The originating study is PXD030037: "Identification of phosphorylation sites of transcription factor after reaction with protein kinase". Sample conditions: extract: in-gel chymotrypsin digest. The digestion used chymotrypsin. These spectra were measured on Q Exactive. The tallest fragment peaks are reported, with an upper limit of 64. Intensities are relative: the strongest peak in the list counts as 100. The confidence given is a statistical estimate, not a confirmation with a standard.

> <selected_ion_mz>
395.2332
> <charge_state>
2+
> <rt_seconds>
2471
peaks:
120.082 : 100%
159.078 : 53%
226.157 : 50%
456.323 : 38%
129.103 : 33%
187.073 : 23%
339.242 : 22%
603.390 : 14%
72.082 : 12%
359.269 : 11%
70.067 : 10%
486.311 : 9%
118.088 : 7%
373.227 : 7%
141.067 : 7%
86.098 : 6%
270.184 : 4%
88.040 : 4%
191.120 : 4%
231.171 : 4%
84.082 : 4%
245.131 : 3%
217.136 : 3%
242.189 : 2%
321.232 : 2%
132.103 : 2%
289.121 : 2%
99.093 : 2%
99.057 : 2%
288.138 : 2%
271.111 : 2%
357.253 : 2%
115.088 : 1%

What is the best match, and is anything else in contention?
{"DAFPKLV": "secure"}

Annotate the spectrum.
imm F 120.082; a2 159.078; internal PK 226.157; y4 456.323; b2 187.073; internal PKL 339.242; y5 603.390; imm V 72.082; y3 359.269; imm P 70.067; internal FPKL 486.311; y1 118.088; internal FPK 373.227; imm L/I 86.098; a1 88.040; y2 231.171; imm K-NH3 84.082; internal FP 245.131; internal FP-CO 217.136; internal KL 242.189

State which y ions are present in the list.
y1, y2, y3, y4 and y5.

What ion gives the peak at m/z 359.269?
Identity of m/z 359.269: y3 - the last 3 residues (KLV), charge 1+.

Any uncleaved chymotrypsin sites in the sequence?
Missed cleavages: 1; C-terminal to L6.

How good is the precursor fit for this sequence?
The error is +10.9 ppm relative to the theoretical m/z of 395.2289.